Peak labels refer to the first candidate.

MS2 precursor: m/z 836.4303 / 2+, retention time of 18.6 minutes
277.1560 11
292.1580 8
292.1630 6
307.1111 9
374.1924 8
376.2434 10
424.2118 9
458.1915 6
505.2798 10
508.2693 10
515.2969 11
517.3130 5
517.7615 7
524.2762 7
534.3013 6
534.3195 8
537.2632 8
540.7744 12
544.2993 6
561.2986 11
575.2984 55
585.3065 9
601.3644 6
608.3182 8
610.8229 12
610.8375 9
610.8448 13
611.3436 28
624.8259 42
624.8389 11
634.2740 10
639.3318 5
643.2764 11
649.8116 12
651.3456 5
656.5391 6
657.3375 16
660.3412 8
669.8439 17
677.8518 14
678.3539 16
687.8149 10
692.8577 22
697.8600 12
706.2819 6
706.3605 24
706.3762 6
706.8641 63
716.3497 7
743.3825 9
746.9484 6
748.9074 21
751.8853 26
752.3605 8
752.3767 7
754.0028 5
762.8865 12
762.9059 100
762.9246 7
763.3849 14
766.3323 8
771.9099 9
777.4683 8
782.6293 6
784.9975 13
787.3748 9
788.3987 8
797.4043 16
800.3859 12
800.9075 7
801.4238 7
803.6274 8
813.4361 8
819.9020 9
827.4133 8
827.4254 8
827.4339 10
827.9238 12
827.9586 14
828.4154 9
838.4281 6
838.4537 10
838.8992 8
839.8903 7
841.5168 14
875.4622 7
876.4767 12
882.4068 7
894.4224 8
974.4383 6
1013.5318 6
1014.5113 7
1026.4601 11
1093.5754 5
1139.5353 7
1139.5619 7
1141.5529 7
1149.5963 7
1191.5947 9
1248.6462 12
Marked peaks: 424.2118: y3 +YLE, 660.3412: y5 +HV, 797.4043: y6 +H, 1026.4601: y8 +ND, 1139.5353: y9 +L, 669.8439: y11(2+) +KA, 800.9075: y13(2+) +VY, 875.4622: b8, 1149.5963: b10 +HH, 575.2984: b10(2+), 1248.6462: b11 +V, 624.8259: b11(2+), 706.3605: b12(2+) +Y, 762.9059: b13(2+) +L, 894.4224: y7-H2O, 515.2969: b5-H2O, 697.8600: b12-NH3(2+), 827.4254: prec-H2O(2+), 827.9238: prec-NH3(2+), 374.1924: internal HHV
Hits:
1. AVYKALNDHHVYLE (confidence 99%)
Elemental formula: C77H114N20O22; Share of listed intensity explained: 32%; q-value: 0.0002; Protein's organism: Mus musculus; Residues the ladder does not order: V2-Y3, K4-A5, N7-D8

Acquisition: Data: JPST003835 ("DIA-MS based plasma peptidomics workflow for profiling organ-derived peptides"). Source organism: Mus musculus. Conditions of this sample: material: liver; extract: endogenous peptide extract. Undigested sample; no protease applied. These spectra were measured on timsTOF HT.